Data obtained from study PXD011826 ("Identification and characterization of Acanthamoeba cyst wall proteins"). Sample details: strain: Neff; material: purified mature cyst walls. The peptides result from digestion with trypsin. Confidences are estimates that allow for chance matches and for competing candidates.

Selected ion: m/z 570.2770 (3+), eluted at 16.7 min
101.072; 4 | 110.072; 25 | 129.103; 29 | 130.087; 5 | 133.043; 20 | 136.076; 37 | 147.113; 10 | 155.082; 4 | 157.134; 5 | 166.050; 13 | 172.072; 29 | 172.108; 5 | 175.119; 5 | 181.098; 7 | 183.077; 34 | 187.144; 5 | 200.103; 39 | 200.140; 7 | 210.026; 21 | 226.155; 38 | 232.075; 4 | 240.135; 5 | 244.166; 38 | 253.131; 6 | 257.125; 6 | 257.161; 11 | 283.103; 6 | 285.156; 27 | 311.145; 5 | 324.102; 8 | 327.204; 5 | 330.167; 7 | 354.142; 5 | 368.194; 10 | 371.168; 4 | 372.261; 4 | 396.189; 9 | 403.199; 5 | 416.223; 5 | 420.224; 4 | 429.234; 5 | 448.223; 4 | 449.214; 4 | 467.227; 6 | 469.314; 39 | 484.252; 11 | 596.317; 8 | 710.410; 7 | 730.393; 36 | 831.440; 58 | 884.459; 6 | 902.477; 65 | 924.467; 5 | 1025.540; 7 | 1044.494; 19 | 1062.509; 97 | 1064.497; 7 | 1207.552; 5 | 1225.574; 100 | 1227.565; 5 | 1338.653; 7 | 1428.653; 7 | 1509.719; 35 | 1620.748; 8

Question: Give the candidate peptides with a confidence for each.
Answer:
1) AQGNIYC[+57.0215]ATC[+57.0215]TPKPK 99%

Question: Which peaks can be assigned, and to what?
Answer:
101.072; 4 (imm Q) | 110.072; 25 (?) | 129.103; 29 (y1-18) | 130.087; 5 (y1-17) | 133.043; 20 (imm C(cam)) | 136.076; 37 (imm Y) | 147.113; 10 (y1) | 155.082; 4 (?) | 157.134; 5 (?) | 166.050; 13 (?) | 172.072; 29 (internal GN) | 172.108; 5 (a2) | 175.119; 5 (?) | 181.098; 7 (?) | 183.077; 34 (b2-17) | 187.144; 5 (?) | 200.103; 39 (b2) | 200.140; 7 (?) | 210.026; 21 (?) | 226.155; 38 (y2-18) | 232.075; 4 (internal C[+57.0215]A) | 240.135; 5 (?) | 244.166; 38 (y2) | 253.131; 6 (?) | 257.125; 6 (b3) | 257.161; 11 (?) | 283.103; 6 (?) | 285.156; 27 (internal GNI) | 311.145; 5 (?) | 324.102; 8 (internal YC[+57.0215]) | 327.204; 5 (internal TPK) | 330.167; 7 (?) | 354.142; 5 (b4-17) | 368.194; 10 (?) | 371.168; 4 (b4) | 372.261; 4 (y3) | 396.189; 9 (?) | 403.199; 5 (?) | 416.223; 5 (y7(2+)) | 420.224; 4 (?) | 429.234; 5 (?) | 448.223; 4 (internal GNIY) | 449.214; 4 (?) | 467.227; 6 (b5-17) | 469.314; 39 (y4) | 484.252; 11 (b5) | 596.317; 8 (?) | 710.410; 7 (?) | 730.393; 36 (y6) | 831.440; 58 (y7) | 884.459; 6 (y8-18) | 902.477; 65 (y8) | 924.467; 5 (?) | 1025.540; 7 (?) | 1044.494; 19 (y9-18) | 1062.509; 97 (y9) | 1064.497; 7 (?) | 1207.552; 5 (y10-18) | 1225.574; 100 (y10) | 1227.565; 5 (?) | 1338.653; 7 (y11) | 1428.653; 7 (?) | 1509.719; 35 (y13) | 1620.748; 8 (y14-17)

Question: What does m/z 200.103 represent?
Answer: m/z 200.103 is identified as b2, representing the first 2 residues (AQ), charge 1+.